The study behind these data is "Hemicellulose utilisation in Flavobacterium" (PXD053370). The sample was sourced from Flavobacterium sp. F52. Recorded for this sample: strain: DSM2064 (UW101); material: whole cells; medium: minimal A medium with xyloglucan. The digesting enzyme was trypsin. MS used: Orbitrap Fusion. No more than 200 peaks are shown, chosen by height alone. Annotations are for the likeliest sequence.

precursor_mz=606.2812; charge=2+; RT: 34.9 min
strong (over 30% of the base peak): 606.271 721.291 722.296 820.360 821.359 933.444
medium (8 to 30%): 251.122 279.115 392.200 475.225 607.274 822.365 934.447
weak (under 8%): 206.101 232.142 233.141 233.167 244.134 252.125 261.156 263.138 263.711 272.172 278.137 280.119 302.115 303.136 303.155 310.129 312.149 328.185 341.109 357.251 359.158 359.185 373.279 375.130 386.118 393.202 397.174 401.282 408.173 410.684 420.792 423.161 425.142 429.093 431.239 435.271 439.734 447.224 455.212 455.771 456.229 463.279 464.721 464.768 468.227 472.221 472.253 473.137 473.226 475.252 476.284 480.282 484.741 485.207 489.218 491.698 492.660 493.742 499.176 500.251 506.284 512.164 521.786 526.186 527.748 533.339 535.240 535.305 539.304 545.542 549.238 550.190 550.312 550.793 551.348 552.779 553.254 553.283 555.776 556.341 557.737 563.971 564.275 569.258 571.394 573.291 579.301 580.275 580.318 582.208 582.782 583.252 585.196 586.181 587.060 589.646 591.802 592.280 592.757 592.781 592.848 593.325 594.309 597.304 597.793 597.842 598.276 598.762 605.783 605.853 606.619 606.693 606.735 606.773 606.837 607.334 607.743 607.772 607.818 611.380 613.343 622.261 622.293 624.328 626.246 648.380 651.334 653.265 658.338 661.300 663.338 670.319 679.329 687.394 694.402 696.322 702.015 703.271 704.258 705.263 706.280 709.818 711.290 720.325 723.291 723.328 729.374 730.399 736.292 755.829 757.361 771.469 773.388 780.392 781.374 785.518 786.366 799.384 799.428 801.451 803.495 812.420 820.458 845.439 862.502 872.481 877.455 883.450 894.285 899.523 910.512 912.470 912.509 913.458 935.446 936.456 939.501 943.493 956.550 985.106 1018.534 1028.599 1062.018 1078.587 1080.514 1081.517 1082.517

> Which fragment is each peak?
232.14 is y2+ | 475.23 is y4+ | 721.29 is y6+ | 820.36 is y7+ | 410.68 is y7++ | 933.44 is y8+ | 1080.51 is y9+ | 279.12 is b2+ | 392.20 is b3+ | 251.12 is a2+ | 328.19 is internal LVD | 375.13 is internal MNE | 475.25 is internal FLVD | 252.13 is a2+ 13C | 280.12 is b2+ 13C | 393.20 is b3+ 13C | 722.30 is y6+ 13C | 821.36 is y7+ 13C | 822.37 is y7+ 13C2 | 934.45 is y8+ 13C | 935.45 is y8+ 13C2 | 936.46 is y8+ 13C3 | 1081.52 is y9+ 13C | 1082.52 is y9+ 13C2

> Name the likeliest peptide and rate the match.
MFLVDMNEGR
Est. probability: 99%

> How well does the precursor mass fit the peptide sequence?
That is an error of +0.3 ppm, since the calculated m/z is 606.2810.

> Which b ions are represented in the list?
b2 and b3.

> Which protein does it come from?
Glutamate synthase [NADPH] large chain (NU08_2382, A0A444VXR8, Flavobacterium anhuiense), residues 451 to 460; it is shared, with other genes numbering 2.